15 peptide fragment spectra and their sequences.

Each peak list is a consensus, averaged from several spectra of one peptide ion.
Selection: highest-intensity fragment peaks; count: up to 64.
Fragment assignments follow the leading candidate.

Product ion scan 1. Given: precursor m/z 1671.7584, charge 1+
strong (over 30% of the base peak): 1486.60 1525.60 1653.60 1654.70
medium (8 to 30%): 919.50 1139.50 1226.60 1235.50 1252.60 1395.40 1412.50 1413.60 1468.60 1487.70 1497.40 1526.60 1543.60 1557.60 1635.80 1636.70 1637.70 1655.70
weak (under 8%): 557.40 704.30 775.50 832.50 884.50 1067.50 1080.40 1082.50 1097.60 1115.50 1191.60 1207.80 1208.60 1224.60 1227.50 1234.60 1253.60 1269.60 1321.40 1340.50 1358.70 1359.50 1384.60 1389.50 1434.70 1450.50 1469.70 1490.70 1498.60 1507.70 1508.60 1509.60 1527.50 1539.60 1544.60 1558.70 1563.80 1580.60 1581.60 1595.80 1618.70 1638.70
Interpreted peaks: y8 (919.50); y10 +GY (1139.50); y11 +S (1226.60); y13 +PY (1486.60); y14 +A (1557.60); b12 (1252.60); b13 +C(cam) (1412.50); b14 +L (1525.60); y13-H2O (1468.60); prec-H2O (1653.60); prec-NH3 (1654.70); y11+i (1227.50); b12+i (1253.60); b13+i (1413.60); y13-H2O+i (1469.70); y13+i (1487.70); b14+i (1526.60); y14+i (1558.70)
Ranking:
1) NAPYSGYSGAFHC(cam)LK (confidence 0.99)
Modified residues: carbamidomethylation on C13 | Organism: Gallus gallus

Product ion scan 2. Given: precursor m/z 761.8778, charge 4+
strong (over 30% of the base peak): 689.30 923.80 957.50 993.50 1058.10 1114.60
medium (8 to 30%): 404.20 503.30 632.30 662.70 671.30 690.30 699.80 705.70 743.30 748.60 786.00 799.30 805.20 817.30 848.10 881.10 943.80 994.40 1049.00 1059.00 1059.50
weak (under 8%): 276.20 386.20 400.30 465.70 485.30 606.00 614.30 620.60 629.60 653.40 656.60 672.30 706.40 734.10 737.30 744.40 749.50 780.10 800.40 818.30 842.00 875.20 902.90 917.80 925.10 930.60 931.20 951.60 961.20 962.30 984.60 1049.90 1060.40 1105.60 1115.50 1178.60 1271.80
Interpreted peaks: y2 +TR (276.20); y3 +Q (404.20); y4 +V (503.30); y5 +E (632.30); y6 +G (689.30); y7 +Q (817.30); y8 +I (930.60); y8^2 (465.70); y9 +E (1059.50); y15^2 (902.90); b17^2 (943.80); b18^2 +V (993.50); b18^3 (662.70); b19^2 +E (1058.10); b19^3 (705.70); b20^2 +I (1114.60); b20^3 (743.30); b21^2 +Q (1178.60); b21^3 (786.00); b22^3 +G (805.20); b23^2 +E (1271.80); b23^3 (848.10); b24^3 +V (881.10); b25^3 +Q (923.80); b26^3 +T (957.50); y3-H2O (386.20); y4-H2O (485.30); y5-H2O (614.30); y6-H2O (671.30); b19-H2O^2 (1049.00); b20-H2O^2 (1105.60); y7-H2O or b22-H2O^3 (799.30); y6+i (690.30); y7+i (818.30); y9+i (1060.40)
Ranking:
1) VHTVATMGVNTEYFQHAVEIQGEVQTR (confidence 0.90)
Modified residues: none | Organism: Gallus gallus

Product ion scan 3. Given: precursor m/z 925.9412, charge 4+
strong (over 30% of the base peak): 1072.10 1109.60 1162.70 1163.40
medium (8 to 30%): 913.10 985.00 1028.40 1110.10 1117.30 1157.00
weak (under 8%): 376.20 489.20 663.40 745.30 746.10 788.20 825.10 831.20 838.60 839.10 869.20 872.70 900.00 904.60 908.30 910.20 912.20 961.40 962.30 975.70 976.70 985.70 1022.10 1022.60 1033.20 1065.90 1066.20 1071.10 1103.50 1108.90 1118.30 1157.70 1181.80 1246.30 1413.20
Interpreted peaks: y5 (663.40); y16^2 (975.70); y19^2 +PAD (1117.30); y19^3 (745.30); y22^3 +DEK (869.20); y24^3 +EF (961.40); y25^3 +A (985.00); y28^3 +IME (1109.60); y29^3 +C(cam) (1162.70); y29-H2O^3 or y29-NH3^3 (1157.00)
Ranking:
1) SQC(cam)IMEAEFDEKPADLPSLVEKYIEDKEVC(cam)K (confidence 0.90)
Modified residues: carbamidomethylation on C3 and carbamidomethylation on C30 | Organism: Gallus gallus

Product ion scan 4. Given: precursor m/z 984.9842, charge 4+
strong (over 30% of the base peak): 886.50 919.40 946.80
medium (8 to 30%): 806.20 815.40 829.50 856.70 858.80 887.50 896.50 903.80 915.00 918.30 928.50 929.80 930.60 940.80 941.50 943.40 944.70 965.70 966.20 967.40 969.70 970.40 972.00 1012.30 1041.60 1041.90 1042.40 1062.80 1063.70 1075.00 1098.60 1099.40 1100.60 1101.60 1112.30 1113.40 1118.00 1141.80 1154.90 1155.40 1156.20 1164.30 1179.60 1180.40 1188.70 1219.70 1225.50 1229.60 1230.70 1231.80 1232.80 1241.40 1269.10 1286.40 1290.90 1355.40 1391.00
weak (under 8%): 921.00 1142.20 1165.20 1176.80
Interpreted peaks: y8 (829.50); y9 +G (886.50); y11 +IT (1100.60); y12 +E (1229.60); y19^2 (1062.80); y20^2 +V (1112.30); y21^2 +E (1176.80); y22^2 +E (1241.40); y23^2 +V (1290.90); y24^2 +E (1355.40); y25^2 +A (1391.00); b7 (815.40); b8 +I (928.50); b20^2 (1164.30); b22^2 +PF (1286.40); b24^3 +HE (946.80); y17-H2O^2 (921.00); y9+i (887.50); y11+i (1101.60); y12+i (1230.70)
Ranking:
1) YTHNEAVITQAEVEEVHQFTPFHEITGGNAIVEAR (confidence 0.99)
Modified residues: none | Organism: Gallus gallus

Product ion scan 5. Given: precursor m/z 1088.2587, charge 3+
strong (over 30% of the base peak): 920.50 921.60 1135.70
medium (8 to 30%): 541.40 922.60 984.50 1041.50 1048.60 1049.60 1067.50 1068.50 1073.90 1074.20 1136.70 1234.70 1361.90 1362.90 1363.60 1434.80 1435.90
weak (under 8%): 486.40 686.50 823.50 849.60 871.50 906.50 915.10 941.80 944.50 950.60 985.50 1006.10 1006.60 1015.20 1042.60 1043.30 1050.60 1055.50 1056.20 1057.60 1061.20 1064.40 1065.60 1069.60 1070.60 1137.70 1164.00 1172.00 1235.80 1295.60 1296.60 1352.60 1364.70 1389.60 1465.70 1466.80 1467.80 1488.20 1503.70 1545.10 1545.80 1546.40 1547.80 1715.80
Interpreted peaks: y4 (486.40); y6 +AE (686.50); y7 +H (823.50); y8 +P (920.50); y9 +K (1048.60); y10 +S (1135.70); y11 +V (1234.70); y12 +E (1363.60); y13 +A (1434.80); y14 +L (1547.80); y19^2 (1041.50); y26^2 (1361.90); b5 (541.40); b9 (871.50); b13 (1295.60); b14 +G (1352.60); b15 +L (1465.70); b17 +SY (1715.80); b18^2 +L (915.10); b19^2 +A (950.60); b20^2 +E (1015.20); b29^2 (1488.20); b11-H2O (1067.50); b20-H2O^2 (1006.10); b21-H2O^2 (1055.50); b10 or y18^2 (984.50); y8+i (921.60); y9+i (1049.60); y10+i (1136.70); y11+i (1235.80); b13+i (1296.60); y12+i (1364.70); y13+i (1435.90); b15+i (1466.80)
Ranking:
1) TRAPDCGGILTPLGLSYLAEVSKPHAEVVLR (confidence 0.99)
Modified residues: none | Organism: Gallus gallus

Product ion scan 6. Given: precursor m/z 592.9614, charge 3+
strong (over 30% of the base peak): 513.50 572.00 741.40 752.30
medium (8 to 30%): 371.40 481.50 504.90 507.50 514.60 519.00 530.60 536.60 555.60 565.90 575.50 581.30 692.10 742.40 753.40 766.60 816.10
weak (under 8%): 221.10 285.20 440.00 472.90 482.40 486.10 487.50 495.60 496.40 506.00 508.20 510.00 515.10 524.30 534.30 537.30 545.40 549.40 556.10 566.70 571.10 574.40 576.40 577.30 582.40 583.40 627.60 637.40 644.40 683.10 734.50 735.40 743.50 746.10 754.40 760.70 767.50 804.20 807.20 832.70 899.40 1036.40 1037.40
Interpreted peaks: y5 (545.40); y6 +V (644.40); y7 +P (741.40); y7^2 (371.40); y9^2 +M(ox)H (513.50); y12^2 +EID (692.10); y13^3 +H (507.50); y14^3 +S (536.60); y15^3 +G (555.60); b5 (524.30); b6 +I (637.40); b7 +D (752.30); b8 +M(ox) (899.40); b9 +H (1036.40); b9^2 (519.00); b14^2 (766.60); b15^2 +V (816.10); y7+i (742.40); b7+i (753.40); b9+i (1037.40)
Ranking:
1) IGSHEIDM(ox)HPVNGQVK (confidence 0.99)
Modified residues: oxidation on M8 | Organism: Gallus gallus

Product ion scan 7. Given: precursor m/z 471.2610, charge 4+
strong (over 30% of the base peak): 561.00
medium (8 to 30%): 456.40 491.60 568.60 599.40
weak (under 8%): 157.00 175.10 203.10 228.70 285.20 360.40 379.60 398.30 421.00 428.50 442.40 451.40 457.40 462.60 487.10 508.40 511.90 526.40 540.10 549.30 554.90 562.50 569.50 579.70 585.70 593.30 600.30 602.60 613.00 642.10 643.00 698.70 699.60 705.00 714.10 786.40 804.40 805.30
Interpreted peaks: y4 (456.40); y9^2 (491.60); y10^2 +P (540.10); y10^3 (360.40); y11^2 +G (568.60); y12^2 +F (642.10); y13^2 +L (698.70); y14^3 +H (511.90); y15^3 +F (561.00); y16^3 +D (599.40); b2 +SD (203.10); b7 (804.40); y4+i (457.40); b7+i (805.30)
Ranking:
1) SDFHLFGPPGKKDPVLK (confidence 0.99)
Modified residues: none | Organism: Gallus gallus

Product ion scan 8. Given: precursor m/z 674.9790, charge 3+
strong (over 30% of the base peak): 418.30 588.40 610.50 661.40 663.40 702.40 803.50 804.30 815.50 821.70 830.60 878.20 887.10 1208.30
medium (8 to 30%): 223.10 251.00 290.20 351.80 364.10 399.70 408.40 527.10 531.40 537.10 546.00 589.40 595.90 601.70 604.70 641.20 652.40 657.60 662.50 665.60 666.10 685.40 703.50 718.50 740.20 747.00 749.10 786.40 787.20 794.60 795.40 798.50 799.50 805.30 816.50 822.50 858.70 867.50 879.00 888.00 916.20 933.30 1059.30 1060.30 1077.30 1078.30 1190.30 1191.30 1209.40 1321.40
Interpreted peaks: y2 +DR (290.20); y3 +Q (418.30); y4 +L (531.40); y5 +G (588.40); y6 +N (702.40); y6^2 (351.80); y7 +L (815.50); y7^2 (408.40); y10^2 +GSM (546.00); y11^2 +E (610.50); y13^2 +NY (749.10); y14^2 +Y (830.60); y15^2 +L (887.10); b2 +SY (251.00); b3 +L (364.10); b4 +Y (527.10); b5 +N (641.20); b6 +Y (804.30); b7 +E (933.30); b9 +GS (1077.30); b10 +M (1208.30); b10^2 (604.70); b11^2 +L (661.40); b12^2 +N (718.50); b13^2 +G (747.00); b14^2 +L (803.50); b15^2 +Q (867.50); y6-NH3 (685.40); y7-NH3 (798.50); b6-H2O (786.40); b10-H2O^2 (595.90); b11-H2O^2 (652.40); b14-H2O^2 (794.60); a2 (223.10); y5+i (589.40); y6+i (703.50); y7-NH3+i (799.50); b6+i (805.30); y7+i (816.50); b9+i (1078.30); b10+i (1209.40)
Ranking:
1) SYLYNYEGSMLNGLQDR (confidence 0.99)
Modified residues: none | Organism: Gallus gallus

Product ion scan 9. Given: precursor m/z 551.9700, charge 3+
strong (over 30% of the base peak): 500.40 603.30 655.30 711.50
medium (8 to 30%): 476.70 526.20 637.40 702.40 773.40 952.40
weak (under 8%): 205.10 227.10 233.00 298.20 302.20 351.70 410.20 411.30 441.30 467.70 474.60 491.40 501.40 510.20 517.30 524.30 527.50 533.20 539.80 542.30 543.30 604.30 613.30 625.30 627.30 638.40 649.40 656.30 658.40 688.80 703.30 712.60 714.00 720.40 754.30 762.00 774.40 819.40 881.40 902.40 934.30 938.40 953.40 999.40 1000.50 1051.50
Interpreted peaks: y5 (603.30); y6 +V (702.40); y7 +A (773.40); y8 +E (902.40); y9 +P (999.40); y9^2 (500.40); y13^2 (711.50); b2 +MT (233.00); b5 +PVL (542.30); b6 +L (655.30); b8 +PE (881.40); b8^2 (441.30); b9 +A (952.40); b9^2 (476.70); b10 +V (1051.50); b10^2 (526.20); b5-H2O (524.30); b6-H2O (637.40); b10-H2O^2 (517.30); b5+i (543.30); b6-H2O+i (638.40); b6+i (656.30); y6+i (703.30); y7+i (774.40); b9+i (953.40); y9+i (1000.50)
Ranking:
1) MTPVLLPEAVPDIMK (confidence 0.99)
Modified residues: none | Organism: Gallus gallus

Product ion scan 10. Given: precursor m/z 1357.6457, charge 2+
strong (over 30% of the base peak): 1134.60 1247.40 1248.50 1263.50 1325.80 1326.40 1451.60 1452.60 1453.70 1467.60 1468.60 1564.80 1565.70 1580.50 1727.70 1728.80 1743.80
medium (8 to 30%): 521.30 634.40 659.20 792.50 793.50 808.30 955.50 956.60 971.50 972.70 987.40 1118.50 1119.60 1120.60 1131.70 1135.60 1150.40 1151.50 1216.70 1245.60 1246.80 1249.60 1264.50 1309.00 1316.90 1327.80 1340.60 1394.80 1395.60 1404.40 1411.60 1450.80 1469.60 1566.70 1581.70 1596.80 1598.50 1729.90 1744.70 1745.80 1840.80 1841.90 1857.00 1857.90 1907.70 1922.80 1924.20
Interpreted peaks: y4 (521.30); y5 +I (634.40); y7 +SA (792.50); y8 +Y (955.50); y9 +Y (1118.50); y10 +E (1247.40); y11 +F (1394.80); y12 +G (1451.60); y13 +L (1564.80); y14 +Y (1727.70); y15 +L (1840.80); b6 (659.20); b9 +SQL (987.40); b10 +Y (1150.40); b11 +L (1263.50); b13 +GF (1467.60); b14 +E (1596.80); b16 +YY (1922.80); b11-H2O (1245.60); y8+i (956.60); y9+i (1119.60); b10+i (1151.50); y10+i (1248.50); b11+i (1264.50); y12+i (1452.60); b13+i (1468.60); y13+i (1565.70); y14+i (1728.80); y15+i (1841.90)
Ranking:
1) VPSLM(ox)DSQLYLGFEYYSAIQSMR (confidence 0.98)
Modified residues: oxidation on M5 | Organism: Gallus gallus

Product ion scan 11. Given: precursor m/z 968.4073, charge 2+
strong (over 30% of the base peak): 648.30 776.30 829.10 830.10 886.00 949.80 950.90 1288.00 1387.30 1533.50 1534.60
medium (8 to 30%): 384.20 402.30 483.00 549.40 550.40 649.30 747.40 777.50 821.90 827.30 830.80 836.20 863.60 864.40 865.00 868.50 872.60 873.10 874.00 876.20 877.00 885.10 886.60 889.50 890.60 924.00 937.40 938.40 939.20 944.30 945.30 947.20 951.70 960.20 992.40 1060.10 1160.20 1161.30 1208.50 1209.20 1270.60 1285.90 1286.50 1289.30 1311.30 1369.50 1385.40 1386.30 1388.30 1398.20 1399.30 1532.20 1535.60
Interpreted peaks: y3 +HVF (402.30); y4 +F (549.40); y5 +V (648.30); y6 +Q (776.30); y7 +L (889.50); y8 +C (992.40); y10 +SE (1208.50); y11 +C (1311.30); y14^2 +PYS (830.10); b9 (944.30); b11 +CL (1160.20); b13 +QV (1387.30); b14 +F (1534.60); b16^2 +HV (886.00); y3-H2O (384.20); b13-H2O (1369.50); y5+i (649.30); y7+i (890.60); b11+i (1161.30); b13+i (1388.30); b14+i (1535.60)
Ranking:
1) CSSPYSCSECLQVFHVF (confidence 0.99)
Modified residues: none | Organism: Gallus gallus

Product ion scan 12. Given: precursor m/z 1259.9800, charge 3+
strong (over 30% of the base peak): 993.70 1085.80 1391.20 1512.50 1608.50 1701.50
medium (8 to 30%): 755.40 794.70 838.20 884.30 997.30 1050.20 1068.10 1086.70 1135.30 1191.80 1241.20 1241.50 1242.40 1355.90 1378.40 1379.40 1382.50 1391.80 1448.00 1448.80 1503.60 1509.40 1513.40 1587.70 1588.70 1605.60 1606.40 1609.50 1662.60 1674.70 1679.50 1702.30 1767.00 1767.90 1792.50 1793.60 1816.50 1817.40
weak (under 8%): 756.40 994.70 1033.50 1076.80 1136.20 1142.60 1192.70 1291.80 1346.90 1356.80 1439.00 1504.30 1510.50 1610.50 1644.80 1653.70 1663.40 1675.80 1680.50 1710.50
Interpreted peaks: y9 (1033.50); y14 (1587.70); y15 +S (1674.70); y18^2 +HSS (993.70); y20^2 +AL (1085.80); y22^2 +LV (1191.80); y23^2 +V (1241.50); y24^2 +T (1291.80); y25^2 +Q (1355.90); y26^2 +A (1391.20); y27^2 +I (1448.00); y28^2 +E (1512.50); y29^2 +W (1605.60); b8 (997.30); b13 (1509.40); b14 +V (1608.50); b15 +A (1679.50); b31^2 (1710.50); b32^2 +I (1767.00); b33^2 +V (1816.50); b12-H2O (1378.40); b30-H2O^2 (1644.80); y22^3 or y14^2 (794.70); b7 or y8-H2O (884.30); y19^2 or b9-H2O (1050.20); y21^2 or b21-H2O^2 (1135.30); b15-NH3 or y30^2 (1662.60); b31-H2O^2 or b31-NH3^2 (1701.50); b12-H2O+i (1379.40); b13+i (1510.50); y14+i (1588.70); b14+i (1609.50); y15+i (1675.80); b15+i (1680.50)
Ranking:
1) Q(pyro)ELTNWEIAQTVLVALHSSSPTQEVMEEATLIVK (confidence 0.99)
Modified residues: cyclisation to pyroglutamate on Q1 | Organism: Gallus gallus

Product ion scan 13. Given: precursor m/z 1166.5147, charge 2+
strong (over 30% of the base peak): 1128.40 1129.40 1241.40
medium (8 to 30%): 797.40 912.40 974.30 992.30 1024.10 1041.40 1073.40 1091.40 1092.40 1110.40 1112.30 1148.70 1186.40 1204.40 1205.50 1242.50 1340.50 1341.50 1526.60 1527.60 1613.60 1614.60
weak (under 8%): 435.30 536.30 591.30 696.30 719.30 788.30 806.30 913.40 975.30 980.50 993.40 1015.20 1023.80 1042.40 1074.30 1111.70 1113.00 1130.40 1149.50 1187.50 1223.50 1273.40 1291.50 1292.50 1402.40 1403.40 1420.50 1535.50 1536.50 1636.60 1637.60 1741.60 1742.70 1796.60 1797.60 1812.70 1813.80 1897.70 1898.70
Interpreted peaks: y4 (435.30); y5 +T (536.30); y6 +C(cam) (696.30); y7 +T (797.40); y8 +D (912.40); y9 +E (1041.40); y10 +S (1128.40); y11 +I (1241.40); y12 +V (1340.50); y13 +W (1526.60); y14 +S (1613.60); y15 +Q (1741.60); y16 +A (1812.70); y17^2 +F (980.50); y18^2 +S (1024.10); b6 (591.30); b7 +Q (719.30); b8 +S (806.30); b9 +W (992.30); b10 +V (1091.40); b11 +I (1204.40); b12 +S (1291.50); b13 +E (1420.50); b14 +D (1535.50); b15 +T (1636.60); b16 +C(cam) (1796.60); b17 +T (1897.70); y10-H2O (1110.40); y11-H2O (1223.50); b8-H2O (788.30); b9-H2O (974.30); b11-H2O (1186.40); b12-H2O (1273.40); b10-H2O or y19^2 (1073.40); y8+i (913.40); b9+i (993.40); y9+i (1042.40); b10+i (1092.40); y10+i (1129.40); b11+i (1205.50); y11+i (1242.50); b12+i (1292.50); y12+i (1341.50); y13+i (1527.60); b14+i (1536.50); y14+i (1614.60); b15+i (1637.60); y15+i (1742.70); b16+i (1797.60); y16+i (1813.80); b17+i (1898.70)
Ranking:
1) DAVSFAQSWVISEDTC(cam)TGAC(cam)K (confidence 0.99)
Modified residues: carbamidomethylation on C16 and carbamidomethylation on C20

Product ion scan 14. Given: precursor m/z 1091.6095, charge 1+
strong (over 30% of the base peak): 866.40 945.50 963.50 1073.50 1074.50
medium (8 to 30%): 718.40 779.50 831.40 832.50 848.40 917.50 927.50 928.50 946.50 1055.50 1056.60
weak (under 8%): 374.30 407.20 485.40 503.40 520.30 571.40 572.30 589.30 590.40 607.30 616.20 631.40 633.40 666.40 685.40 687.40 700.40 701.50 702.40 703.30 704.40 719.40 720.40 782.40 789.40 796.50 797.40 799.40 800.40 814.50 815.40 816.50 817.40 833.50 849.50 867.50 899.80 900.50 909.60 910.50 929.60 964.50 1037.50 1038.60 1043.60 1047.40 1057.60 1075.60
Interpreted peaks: y5 (666.40); y6 +L (779.50); y7 +S (866.40); y8 +P (963.50); b6 (718.40); b7 +N (832.50); b8 +I (945.50); y7-H2O (848.40); b6-H2O (700.40); b8-H2O (927.50); a8 (917.50); prec-H2O (1073.50); b6-H2O+i (701.50); b6+i (719.40); b7+i (833.50); y7-H2O+i (849.50); y7+i (867.50); b8+i (946.50); y8+i (964.50)
Ranking:
1) KPSLYENIK (confidence 0.99)
Modified residues: none

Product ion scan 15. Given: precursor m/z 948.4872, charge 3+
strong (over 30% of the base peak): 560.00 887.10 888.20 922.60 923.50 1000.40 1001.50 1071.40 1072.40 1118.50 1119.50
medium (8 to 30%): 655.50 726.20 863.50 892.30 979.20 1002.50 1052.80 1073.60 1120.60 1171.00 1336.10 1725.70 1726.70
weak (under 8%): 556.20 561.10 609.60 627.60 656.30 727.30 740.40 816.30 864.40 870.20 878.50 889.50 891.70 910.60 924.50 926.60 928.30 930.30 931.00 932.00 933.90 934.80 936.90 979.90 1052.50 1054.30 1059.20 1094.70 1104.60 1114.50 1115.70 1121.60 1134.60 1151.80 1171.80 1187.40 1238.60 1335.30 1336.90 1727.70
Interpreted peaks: y9 (1118.50); y9^2 (560.00); y15^2 (887.10); y16^2 +A (922.60); y17^2 +L (979.20); y18^2 +F (1052.80); b7 (740.40); b9 +FL (1000.40); b10 +A (1071.40); b16 (1725.70); b16^2 (863.50); b10+i (1072.40); y9+i (1119.50); b16+i (1726.70)
Ranking:
1) AALLEELFLAPVCQQVPAWM(ox)DDVLR (confidence 0.90)
Modified residues: oxidation on M20 | Organism: Gallus gallus

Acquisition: The sample originates from Gallus gallus. The method of fragmentation was CID. Expect fragment mass errors of up to 0.5 m/z.